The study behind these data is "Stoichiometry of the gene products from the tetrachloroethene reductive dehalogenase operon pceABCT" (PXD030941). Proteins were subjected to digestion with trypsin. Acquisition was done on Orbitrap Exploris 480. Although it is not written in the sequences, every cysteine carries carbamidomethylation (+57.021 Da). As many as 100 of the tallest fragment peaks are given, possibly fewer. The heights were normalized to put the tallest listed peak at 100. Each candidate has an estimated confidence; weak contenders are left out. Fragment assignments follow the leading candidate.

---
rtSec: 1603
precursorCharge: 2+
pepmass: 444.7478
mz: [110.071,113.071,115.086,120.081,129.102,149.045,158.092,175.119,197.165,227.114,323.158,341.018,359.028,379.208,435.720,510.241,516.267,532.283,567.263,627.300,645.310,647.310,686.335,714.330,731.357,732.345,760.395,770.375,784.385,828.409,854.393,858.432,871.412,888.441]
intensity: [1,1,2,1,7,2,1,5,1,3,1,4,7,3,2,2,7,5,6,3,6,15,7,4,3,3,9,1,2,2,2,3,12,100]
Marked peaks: 175.119 -> y1, 532.283 -> y5, 647.310 -> y6, 760.395 -> y7, 158.092 -> y1-NH3
Best match: KIDTAQGR
Confidence in the match: almost certain
Other contenders: n/a
PTMs: none; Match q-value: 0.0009; Specificity: one end was not made by the enzyme